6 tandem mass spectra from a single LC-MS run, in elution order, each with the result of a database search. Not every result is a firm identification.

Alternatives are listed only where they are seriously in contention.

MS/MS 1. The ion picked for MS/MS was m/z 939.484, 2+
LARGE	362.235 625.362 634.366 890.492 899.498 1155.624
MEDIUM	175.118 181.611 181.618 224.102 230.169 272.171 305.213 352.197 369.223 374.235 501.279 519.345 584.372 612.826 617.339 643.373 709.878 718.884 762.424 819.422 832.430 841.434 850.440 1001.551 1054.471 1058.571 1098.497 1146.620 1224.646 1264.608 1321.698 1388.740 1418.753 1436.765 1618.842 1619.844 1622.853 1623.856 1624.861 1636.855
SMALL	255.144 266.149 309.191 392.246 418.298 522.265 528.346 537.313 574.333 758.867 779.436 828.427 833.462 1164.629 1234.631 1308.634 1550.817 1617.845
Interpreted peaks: {"175.118": "y1 +R", "272.171": "y2 +P", "369.223": "y3 +P", "537.313": "y5 +PA", "634.366": "y6 +P", "762.424": "y7 +Q", "833.462": "y8 +A", "1001.551": "y10 +PA", "501.279": "y10++", "1058.571": "y11 +G", "1155.624": "y12 +P", "758.867": "y15++ +PPS(ph)", "362.235": "b1 +(tmtpro)-G", "255.144": "y2-NH3", "352.197": "y3-NH3", "617.339": "y6-NH3", "1224.646": "y13-H3PO4", "612.826": "y13-H3PO4++", "1321.698": "y14-H3PO4", "1418.753": "y15-H3PO4", "709.878": "y15-H3PO4++", "625.362": "b4-H3PO4", "779.436": "b6-H3PO4", "1146.620": "b10-H3PO4", "528.346": "a3", "890.492": "precursor-H3PO4++", "266.149": "internal PPA", "522.265": "internal PGPAAQ", "305.213": "cleaved tag"}
Proposed peptides:
#1 (tmtpro)-GPPS(ph)PGPAAQPPAPPR (99%)
Monoisotopic mass: 1876.9521 Da
From protein: Selenoprotein N (SELENON, Q9NZV5)
Residues: 10-25
Neutral mass: 1876.953 Da

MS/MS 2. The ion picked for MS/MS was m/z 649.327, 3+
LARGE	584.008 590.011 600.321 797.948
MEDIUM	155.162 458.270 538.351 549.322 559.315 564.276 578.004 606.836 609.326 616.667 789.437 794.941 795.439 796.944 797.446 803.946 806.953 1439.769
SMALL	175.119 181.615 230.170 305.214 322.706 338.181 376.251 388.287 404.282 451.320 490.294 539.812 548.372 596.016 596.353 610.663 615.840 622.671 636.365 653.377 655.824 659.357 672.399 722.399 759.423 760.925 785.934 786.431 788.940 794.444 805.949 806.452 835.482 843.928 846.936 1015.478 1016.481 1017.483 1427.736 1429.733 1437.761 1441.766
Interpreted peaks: {"451.320": "y1 +K(tmtpro)", "538.351": "y2 +S", "653.377": "y3 +D", "376.251": "b1 +(tmtpro)-A", "490.294": "b2 +N", "722.399": "y4-H3PO4", "835.482": "y5-H3PO4", "539.812": "y7-H3PO4++", "596.353": "y8-H3PO4++", "559.315": "b3-H3PO4", "672.399": "b4-H3PO4", "458.270": "b6-H3PO4++", "655.824": "b9-H3PO4++", "616.667": "precursor-H3PO4+++", "305.214": "cleaved tag"}
Proposed peptides:
#1 (tmtpro)-ANS(ph)ISRLS(ph)DSK(tmtpro) (98%)
Monoisotopic mass: 1944.9568 Da
From protein: Centrosomal protein of 170 kDa (CEP170, Q5SW79)
Residues: 1203-1213
Neutral mass: 1944.959 Da

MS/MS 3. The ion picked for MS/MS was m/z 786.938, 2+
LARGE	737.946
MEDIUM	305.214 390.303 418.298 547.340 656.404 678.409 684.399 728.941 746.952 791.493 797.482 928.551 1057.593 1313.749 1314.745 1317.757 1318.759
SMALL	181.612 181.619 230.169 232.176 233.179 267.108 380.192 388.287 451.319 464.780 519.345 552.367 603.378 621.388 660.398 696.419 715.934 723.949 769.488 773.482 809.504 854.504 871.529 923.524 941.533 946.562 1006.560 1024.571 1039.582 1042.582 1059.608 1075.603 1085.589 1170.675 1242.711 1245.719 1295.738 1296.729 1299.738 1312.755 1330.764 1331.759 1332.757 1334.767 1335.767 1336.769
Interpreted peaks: {"451.319": "y1 +K(tmtpro)", "552.367": "y2 +T", "418.298": "b1 +(tmtpro)-I", "547.340": "b2 +E", "684.399": "b3 +H", "797.482": "b4 +L", "854.504": "b5 +G", "621.388": "y3-H3PO4", "678.409": "y4-H3PO4", "791.493": "y5-H3PO4", "928.551": "y6-H3PO4", "464.780": "y6-H3PO4++", "1057.593": "y7-H3PO4", "923.524": "b6-H3PO4", "1024.571": "b7-H3PO4", "390.303": "a1", "519.345": "a2", "656.404": "a3", "769.488": "a4", "737.946": "precursor-H3PO4++", "267.108": "internal EH", "380.192": "internal EHL", "305.214": "cleaved tag"}
Proposed peptides:
#1 (tmtpro)-IEHLGS(ph)TK(tmtpro) (98%)
Monoisotopic mass: 1571.8570 Da
From protein: Tensin-2 (TNS2, Q63HR2)
Residues: 97-104
Neutral mass: 1571.861 Da

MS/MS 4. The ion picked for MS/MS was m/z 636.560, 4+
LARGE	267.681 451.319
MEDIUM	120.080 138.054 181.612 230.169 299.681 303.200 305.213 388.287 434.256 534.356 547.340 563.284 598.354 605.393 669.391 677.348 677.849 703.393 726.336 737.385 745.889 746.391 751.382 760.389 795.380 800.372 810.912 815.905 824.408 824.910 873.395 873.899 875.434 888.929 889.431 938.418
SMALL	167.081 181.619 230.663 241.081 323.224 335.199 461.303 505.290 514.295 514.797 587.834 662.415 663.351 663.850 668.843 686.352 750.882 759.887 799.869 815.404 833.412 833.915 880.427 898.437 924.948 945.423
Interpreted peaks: {"451.319": "y1 +K(tmtpro)", "598.354": "y2 +M(ox)", "299.681": "y2++", "669.391": "y3 +A", "335.199": "y3++", "434.256": "b1 +(tmtpro)-E", "547.340": "b2 +I", "563.284": "b7++", "873.395": "b12++", "534.356": "y2-CH4SO", "267.681": "y2-CH4SO++", "605.393": "y3-CH4SO", "303.200": "y3-CH4SO++", "703.393": "b4-H3PO4", "514.295": "b7-H3PO4++", "686.352": "b10-H3PO4++", "726.336": "b10-H2O++", "759.887": "b11-H3PO4++", "799.869": "b11-H2O++", "824.408": "b12-H3PO4++", "888.929": "b13-H3PO4++", "120.080": "F immonium", "305.213": "cleaved tag", "514.797": "b7-H3PO4++ isotope", "760.389": "b11-H3PO4++ isotope", "800.372": "b11-H2O++ isotope", "873.899": "b12++ isotope"}
Proposed peptides:
#1 (tmtpro)-EISS(ph)PARPC(cam)SFEEAM(ox)K(tmtpro) (80%)
#2 (tmtpro)-EIS(ph)SPARPC(cam)SFEEAM(ox)K(tmtpro) (20%)
The site of the modification is ambiguous.
From protein: Nuclear factor of activated T-cells 5 (NFAT5, O94916)
Residues: 558-573
Neutral mass: 2542.211 Da

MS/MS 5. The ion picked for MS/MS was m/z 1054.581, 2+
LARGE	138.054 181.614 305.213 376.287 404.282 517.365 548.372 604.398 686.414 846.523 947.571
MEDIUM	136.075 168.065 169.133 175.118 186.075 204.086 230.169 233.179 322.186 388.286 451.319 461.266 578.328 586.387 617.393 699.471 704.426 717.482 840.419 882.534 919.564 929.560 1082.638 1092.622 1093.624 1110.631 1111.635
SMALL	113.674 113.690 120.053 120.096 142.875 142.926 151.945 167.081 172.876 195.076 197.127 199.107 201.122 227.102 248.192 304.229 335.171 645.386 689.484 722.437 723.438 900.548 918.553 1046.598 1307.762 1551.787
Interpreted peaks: {"451.319": "y1 +K(tmtpro)", "548.372": "y2 +P", "404.282": "b1 +(tmtpro)-V", "517.365": "b2 +L", "604.398": "b3 +S", "717.482": "b4 +L", "846.523": "b5 +E", "947.571": "b6 +T", "1110.631": "b7 +Y", "617.393": "y3-H3PO4", "704.426": "y4-H3PO4", "900.548": "y6-H3PO4", "586.387": "b3-H2O", "699.471": "b4-H2O", "929.560": "b6-H2O", "1092.622": "b7-H2O", "376.287": "a1", "689.484": "a4", "1082.638": "a7", "169.133": "internal PV-CO", "197.127": "internal PV", "201.122": "internal LS", "136.075": "Y immonium", "305.213": "cleaved tag", "1111.635": "b7 isotope"}
Proposed peptides:
#1 (tmtpro)-VLSLETYPVSS(ph)PK(tmtpro) (90%)
#2 (tmtpro)-VLSLETYPVS(ph)SPK(tmtpro) (5%)
The site of the modification is ambiguous.
Monoisotopic mass: 2107.1463 Da
From protein: Polyamine-transporting ATPase 13A3 (ATP13A3, Q9H7F0)
Residues: 88-100
Neutral mass: 2107.147 Da

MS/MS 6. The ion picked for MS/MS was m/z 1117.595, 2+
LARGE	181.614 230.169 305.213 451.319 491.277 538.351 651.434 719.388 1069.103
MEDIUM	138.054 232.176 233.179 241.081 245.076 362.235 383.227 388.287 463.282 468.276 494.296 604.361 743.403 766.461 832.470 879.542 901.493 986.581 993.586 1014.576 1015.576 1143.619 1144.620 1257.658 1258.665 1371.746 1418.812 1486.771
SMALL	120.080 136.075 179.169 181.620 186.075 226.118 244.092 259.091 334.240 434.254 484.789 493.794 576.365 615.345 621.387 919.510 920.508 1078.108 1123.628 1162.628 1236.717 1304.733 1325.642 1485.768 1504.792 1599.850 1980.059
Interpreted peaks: {"451.319": "y1 +K(tmtpro)", "538.351": "y2 +S", "651.434": "y3 +L", "766.461": "y4 +D", "879.542": "y5 +L", "993.586": "y6 +N", "362.235": "b1 +(tmtpro)-G", "491.277": "b2 +E", "604.361": "b3 +L", "719.388": "b4 +D", "832.470": "b5 +L", "1304.733": "y9-H3PO4", "901.493": "b6-H3PO4", "1014.576": "b7-H3PO4", "1143.619": "b8-H3PO4", "1257.658": "b9-H3PO4", "1485.768": "b11-H3PO4", "334.240": "a1", "463.282": "a2", "576.365": "a3", "244.092": "internal EN", "305.213": "cleaved tag", "1015.576": "b7-H3PO4 isotope", "1144.620": "b8-H3PO4 isotope", "1258.665": "b9-H3PO4 isotope"}
Proposed peptides:
#1 (tmtpro)-GELDLS(ph)LENLDLSK(tmtpro) (99%)
Monoisotopic mass: 2233.1740 Da
From protein: OTU domain-containing protein 4 (OTUD4, Q01804)
Residues: 888-901
Neutral mass: 2233.175 Da

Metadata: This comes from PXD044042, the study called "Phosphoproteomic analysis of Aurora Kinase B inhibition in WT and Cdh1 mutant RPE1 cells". Sample organism: Homo sapiens. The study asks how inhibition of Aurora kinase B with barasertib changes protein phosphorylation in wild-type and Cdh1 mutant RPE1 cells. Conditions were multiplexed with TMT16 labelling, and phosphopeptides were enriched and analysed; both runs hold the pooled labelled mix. Sample details: strain: RPE1; material: cells; tmt mix: wild type and Cdh1 mutant, barasertib and untreated. Protein digestion was performed with trypsin. MS/MS on Orbitrap Eclipse, fragmentation by HCD.